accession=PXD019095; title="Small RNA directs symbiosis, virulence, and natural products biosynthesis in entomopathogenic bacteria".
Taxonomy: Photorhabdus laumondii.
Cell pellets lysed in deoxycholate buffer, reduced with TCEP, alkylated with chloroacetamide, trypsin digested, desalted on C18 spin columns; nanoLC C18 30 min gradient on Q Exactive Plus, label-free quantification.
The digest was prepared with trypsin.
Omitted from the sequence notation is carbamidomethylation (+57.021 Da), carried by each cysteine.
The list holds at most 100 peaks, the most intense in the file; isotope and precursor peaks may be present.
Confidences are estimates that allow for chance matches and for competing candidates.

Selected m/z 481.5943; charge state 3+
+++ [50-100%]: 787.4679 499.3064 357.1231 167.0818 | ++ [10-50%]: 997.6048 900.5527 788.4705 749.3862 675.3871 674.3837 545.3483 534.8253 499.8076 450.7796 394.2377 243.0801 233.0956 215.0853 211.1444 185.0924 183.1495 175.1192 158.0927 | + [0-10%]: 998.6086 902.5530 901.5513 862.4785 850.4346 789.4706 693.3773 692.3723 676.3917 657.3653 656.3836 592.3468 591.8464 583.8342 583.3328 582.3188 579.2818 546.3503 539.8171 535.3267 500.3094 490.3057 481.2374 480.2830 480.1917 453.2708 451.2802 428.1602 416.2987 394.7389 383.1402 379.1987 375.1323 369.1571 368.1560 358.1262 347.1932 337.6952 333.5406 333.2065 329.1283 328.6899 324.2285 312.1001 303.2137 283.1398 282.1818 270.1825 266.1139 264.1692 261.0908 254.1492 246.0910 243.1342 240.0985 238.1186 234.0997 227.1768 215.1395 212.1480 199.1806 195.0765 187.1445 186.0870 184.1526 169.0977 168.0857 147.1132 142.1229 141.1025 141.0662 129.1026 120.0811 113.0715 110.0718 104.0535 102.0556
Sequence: EMNAPLIEEIKR
Estimated confidence: 99%
Other contenders: n/a
Formula: C62H107N17O20S
Matched intensity: 75%
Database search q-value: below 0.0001
Protein's organism: Photorhabdus laumondii
Precursor neutral mass: 1441.761 Da
Order not fixed by the main ion series: none
Fragment matches: 175.1192 (y1 +R); 303.2137 (y2 +K); 416.2987 (y3 +I); 674.3837 (y5 +EE); 337.6952 (y5(2+)); 787.4679 (y6 +I); 394.2377 (y6(2+)); 900.5527 (y7 +L); 450.7796 (y7(2+)); 997.6048 (y8 +P); 499.3064 (y8(2+)); 534.8253 (y9(2+) +A); 591.8464 (y10(2+) +N); 657.3653 (y11(2+) +M); 261.0908 (b2 +EM); 375.1323 (b3 +N); 158.0927 (y1-17); 264.1692 (y4-18(2+)); 328.6899 (y5-18(2+)); 490.3057 (y8-18(2+)); 583.3328 (y10-17(2+)); 243.0801 (b2-18); 357.1231 (b3-18); 428.1602 (b4-18); 102.0556 (a1); 233.0956 (a2); 141.1025 (int AP-28); 169.0977 (int AP); 183.1495 (int PL-28); 186.0870 (int NA); 199.1806 (int LI-28); 211.1444 (int PL); 215.1395 (int IE-28); 227.1768 (int LI); 243.1342 (int IE); 246.0910 (int MN); 282.1818 (int APL); 283.1398 (int NAP); 324.2285 (int PLI); 453.2708 (int PLIE); 582.3188 (int PLIEE); 104.0535 (Imm-M); 184.1526 (int PL-28 iso1); 212.1480 (int PL iso1); 234.0997 (a2 iso1); 358.1262 (b3-18 iso1); 394.7389 (y6(2+) iso1); 451.2802 (y7(2+) iso1); 499.8076 (y8(2+) iso1); 500.3094 (y8(2+) iso2); 535.3267 (y9(2+) iso1); 583.8342 (y10-17(2+) iso1); 592.3468 (y10(2+) iso1); 675.3871 (y5 iso1); 676.3917 (y5 iso2); 788.4705 (y6 iso1); 789.4706 (y6 iso2); 901.5513 (y7 iso1); 902.5530 (y7 iso2); 998.6086 (y8 iso1)